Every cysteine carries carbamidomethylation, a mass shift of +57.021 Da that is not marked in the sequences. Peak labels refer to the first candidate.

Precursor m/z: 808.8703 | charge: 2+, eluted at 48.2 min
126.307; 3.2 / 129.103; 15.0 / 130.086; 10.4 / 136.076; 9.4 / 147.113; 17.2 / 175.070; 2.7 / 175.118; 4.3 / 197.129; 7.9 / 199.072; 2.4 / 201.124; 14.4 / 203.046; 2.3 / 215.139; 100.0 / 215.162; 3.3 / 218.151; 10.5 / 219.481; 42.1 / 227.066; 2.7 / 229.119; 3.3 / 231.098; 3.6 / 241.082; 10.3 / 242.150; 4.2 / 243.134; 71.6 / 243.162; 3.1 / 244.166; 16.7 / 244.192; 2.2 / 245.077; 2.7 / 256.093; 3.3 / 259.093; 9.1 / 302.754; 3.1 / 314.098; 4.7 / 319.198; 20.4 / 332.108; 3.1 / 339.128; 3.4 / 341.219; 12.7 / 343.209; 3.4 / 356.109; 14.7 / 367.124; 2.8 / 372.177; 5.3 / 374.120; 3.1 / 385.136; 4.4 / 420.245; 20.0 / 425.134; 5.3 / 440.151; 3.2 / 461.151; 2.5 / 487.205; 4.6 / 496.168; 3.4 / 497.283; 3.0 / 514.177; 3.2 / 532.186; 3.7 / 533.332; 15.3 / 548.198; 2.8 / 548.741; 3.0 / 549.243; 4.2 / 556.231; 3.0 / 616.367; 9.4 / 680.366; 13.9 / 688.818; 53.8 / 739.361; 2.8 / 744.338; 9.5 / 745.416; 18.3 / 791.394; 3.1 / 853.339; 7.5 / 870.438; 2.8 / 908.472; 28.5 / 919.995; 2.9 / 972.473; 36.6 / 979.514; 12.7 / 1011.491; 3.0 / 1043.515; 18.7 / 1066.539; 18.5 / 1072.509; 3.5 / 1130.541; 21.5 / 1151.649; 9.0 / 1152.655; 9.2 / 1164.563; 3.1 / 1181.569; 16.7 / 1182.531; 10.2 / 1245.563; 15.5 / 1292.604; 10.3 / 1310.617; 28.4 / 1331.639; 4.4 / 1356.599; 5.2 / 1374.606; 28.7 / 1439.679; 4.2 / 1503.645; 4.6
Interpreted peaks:
y1: 147.113
y2: 218.151
y3: 319.198
y4: 420.245
y5: 533.332
y6: 680.366
y8: 972.473
y9: 1043.515
y10: 1130.541
y11: 1245.563
y12: 1374.606
y13: 1503.645
b2: 243.134
b3: 372.177
b4: 487.205
y1-H2O: 129.103
y1-NH3: 130.086
y2-NH3: 201.124
y6-CH4SO: 616.367
y7-H2O: 791.394
y8-CH4SO: 908.472
y9-CH4SO: 979.514
y10-CH4SO: 1066.539
y11-CH4SO: 1181.569
y12-CH4SO: 1310.617
y12-H2O: 1356.599
b5-H2O: 556.231
a2: 215.139
internal ED-H2O: 227.066
internal EE-CO: 231.098
internal EE-H2O: 241.082
internal ED: 245.077
internal EE: 259.093
internal EDS-H2O: 314.098
internal EDS: 332.108
internal EED-H2O: 356.109
internal EED: 374.120
internal YEM(+15.99): 440.151
internal EEDS: 461.151
imm Y: 136.076
Possible identities:
1. IEEDSAYEM(+15.99)LTTAK: 99%
Mods: oxidation on M9
Theoretical neutral mass: 1615.7287 Da
Mass error: -1.7 ppm
Share of listed intensity explained: 67%
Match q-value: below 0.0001
Taxon: Drosophila melanogaster
Observed mass: 1615.726 Da

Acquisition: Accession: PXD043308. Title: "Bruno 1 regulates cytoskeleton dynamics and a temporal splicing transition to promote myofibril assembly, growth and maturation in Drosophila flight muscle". Organism of origin: Drosophila melanogaster. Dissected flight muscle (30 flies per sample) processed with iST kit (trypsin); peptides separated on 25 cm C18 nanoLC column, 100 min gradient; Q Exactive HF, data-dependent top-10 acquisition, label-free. Sample details: material: flight muscle. The proteins had been digested by trypsin. Instrument: Q Exactive HF (fragmentation by HCD).